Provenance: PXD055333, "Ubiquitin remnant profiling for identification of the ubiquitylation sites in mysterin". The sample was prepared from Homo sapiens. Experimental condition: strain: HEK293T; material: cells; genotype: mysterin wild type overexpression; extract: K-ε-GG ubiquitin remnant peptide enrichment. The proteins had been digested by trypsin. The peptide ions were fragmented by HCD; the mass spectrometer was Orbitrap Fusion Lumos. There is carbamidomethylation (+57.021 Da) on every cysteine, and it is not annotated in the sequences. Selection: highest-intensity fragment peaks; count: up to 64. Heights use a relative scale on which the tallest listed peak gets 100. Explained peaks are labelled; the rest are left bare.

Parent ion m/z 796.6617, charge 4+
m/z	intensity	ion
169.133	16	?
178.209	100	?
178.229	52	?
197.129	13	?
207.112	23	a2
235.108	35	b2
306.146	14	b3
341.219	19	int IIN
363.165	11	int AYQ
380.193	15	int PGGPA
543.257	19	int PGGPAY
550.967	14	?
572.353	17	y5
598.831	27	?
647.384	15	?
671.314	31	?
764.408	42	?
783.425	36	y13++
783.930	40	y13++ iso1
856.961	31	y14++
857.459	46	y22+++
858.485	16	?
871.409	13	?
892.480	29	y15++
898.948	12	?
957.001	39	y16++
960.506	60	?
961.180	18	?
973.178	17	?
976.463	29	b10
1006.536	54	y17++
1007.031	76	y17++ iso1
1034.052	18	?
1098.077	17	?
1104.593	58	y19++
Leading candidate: AYAPGGPAYQPVVEAFGTDILHK(+114.04)DGIINR
Est. probability: 0.90
Modifications: a diglycine remnant of ubiquitin on K23
Mass error: +0.9 ppm
Explained intensity: 55%
Bond coverage: 10 of 28
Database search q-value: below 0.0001
Source protein: Bifunctional coenzyme A synthase (COASY, Q13057)
Observed mass: 3182.618 Da